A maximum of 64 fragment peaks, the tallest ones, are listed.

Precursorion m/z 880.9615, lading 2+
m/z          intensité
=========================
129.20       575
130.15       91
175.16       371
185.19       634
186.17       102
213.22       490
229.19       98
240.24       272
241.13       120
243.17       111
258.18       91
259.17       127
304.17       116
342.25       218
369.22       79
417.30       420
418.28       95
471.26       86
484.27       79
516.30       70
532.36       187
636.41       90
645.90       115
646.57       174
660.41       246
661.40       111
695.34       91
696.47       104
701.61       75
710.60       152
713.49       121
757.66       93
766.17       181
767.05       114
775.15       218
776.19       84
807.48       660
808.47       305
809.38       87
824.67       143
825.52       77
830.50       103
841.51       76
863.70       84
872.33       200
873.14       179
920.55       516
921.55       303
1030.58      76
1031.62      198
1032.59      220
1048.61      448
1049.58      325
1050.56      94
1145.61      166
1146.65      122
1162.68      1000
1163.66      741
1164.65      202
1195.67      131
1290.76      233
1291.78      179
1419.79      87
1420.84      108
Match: LVEEKNQLFQDLER (prob. 99%)
Calculated mass: 1759.9105 Da
Mass error: -1.1 ppm
Backbone bonds with an ion: 13 of 13
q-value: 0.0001
Neutral mass: 1759.908 Da
Residues the ladder does not order: none
Fragment annotation: 175.16 -> y1+; 185.19 -> a2+; 213.22 -> b2+; 304.17 -> y2+; 342.25 -> b3+; 417.30 -> y3+; 418.28 -> y3+ isotope; 471.26 -> b4+; 532.36 -> y4+; 645.90 -> y10++; 660.41 -> y5+; 661.40 -> y5+ isotope; 695.34 -> b6-H2O+; 696.47 -> b6-NH3+; 701.61 -> y11-H2O++; 710.60 -> y11++; 713.49 -> b6+; 775.15 -> y12++; 807.48 -> y6+; 808.47 -> y6+ isotope; 824.67 -> y13++; 841.51 -> b7+; 872.33 -> precursor-H2O++; 920.55 -> y7+; 921.55 -> y7+ isotope; 1030.58 -> y8-H2O+; 1031.62 -> y8-NH3+; 1048.61 -> y8+; 1049.58 -> y8+ isotope; 1145.61 -> y9-NH3+; 1146.65 -> y9-NH3+ isotope; 1162.68 -> y9+; 1163.66 -> y9+ isotope; 1290.76 -> y10+; 1291.78 -> y10+ isotope; 1419.79 -> y11+

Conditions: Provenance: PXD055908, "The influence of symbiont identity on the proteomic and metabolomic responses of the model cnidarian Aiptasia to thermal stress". The material is from Exaiptasia diaphana. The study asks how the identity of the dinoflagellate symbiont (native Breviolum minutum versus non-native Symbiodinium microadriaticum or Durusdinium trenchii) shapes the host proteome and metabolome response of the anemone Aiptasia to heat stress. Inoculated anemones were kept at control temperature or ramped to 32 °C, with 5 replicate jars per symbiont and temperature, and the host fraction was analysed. Conditions of this sample: material: host tissue fraction (symbionts removed). Protein cleavage by trypsin. Fragmentation by HCD; spectra measured on Orbitrap Fusion Lumos. Low-resolution MS/MS; allow 0.5 m/z on fragment masses.